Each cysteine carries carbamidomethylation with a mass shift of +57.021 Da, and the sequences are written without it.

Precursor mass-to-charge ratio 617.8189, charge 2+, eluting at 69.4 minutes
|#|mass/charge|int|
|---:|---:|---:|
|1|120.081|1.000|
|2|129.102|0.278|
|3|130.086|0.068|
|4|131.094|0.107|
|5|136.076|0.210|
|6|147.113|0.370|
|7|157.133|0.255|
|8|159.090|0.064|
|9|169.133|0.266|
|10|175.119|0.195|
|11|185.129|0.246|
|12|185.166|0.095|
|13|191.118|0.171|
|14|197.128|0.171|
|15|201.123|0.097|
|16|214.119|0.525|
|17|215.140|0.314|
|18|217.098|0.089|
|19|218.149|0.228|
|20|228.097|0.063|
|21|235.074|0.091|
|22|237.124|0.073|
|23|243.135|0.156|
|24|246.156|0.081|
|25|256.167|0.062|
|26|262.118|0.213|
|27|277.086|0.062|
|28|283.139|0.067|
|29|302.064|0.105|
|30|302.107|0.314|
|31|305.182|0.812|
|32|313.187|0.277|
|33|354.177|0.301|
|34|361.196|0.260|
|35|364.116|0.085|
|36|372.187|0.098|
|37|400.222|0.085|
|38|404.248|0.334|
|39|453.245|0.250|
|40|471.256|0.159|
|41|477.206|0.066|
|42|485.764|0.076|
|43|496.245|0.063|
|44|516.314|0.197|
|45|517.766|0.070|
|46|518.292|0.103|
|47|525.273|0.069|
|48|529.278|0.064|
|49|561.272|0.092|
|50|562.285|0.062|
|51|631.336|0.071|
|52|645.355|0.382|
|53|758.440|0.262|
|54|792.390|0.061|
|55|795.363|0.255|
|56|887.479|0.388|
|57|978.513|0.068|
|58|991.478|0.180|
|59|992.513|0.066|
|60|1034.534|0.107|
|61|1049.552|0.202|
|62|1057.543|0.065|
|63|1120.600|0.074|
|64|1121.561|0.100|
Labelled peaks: y_1+ +K 147.11, y_5+ 516.31, y_6+ +E 645.36, y_7+ +I 758.44, y_8+ +E 887.48, y_9+ +M[Oxidation] 1034.53, y_9++ 517.77, y_10+ +S 1121.56, y_10++ 561.27, b_2+ +IS 201.12, b_4+ +M[Oxidation]E 477.21, y_1-H2O+ 129.10, y_1-NH3+ 130.09, y_9-CH4SO++ 485.76, y_10-CH4SO++ 529.28
Ranking: {"ISM[Oxidation]EIEGNVVK": "99%"}
Mods: oxidation on M3; Explained intensity: 22%; Cleavages seen: 7 of 10; Protein match: Large ribosomal subunit protein uL6 (rplF, A0A3Q8CJL7); Location: 41-51; Organism: Liquorilactobacillus hordei; Order not shown by the fragments: G7-V10

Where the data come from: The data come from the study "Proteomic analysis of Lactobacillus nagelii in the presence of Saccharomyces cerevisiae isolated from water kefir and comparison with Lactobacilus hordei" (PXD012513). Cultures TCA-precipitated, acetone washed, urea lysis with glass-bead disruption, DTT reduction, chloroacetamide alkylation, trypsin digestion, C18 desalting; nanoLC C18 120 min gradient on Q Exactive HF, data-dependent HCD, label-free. The sample: organism: Liquorilactobacillus hordei; strain: TMW 1.1822; material: whole culture cells; treatment: none (single culture); time: 10 hour; medium: water kefir medium. Proteins were cut into peptides with trypsin. Acquisition details: instrument Q Exactive HF, fragmentation HCD.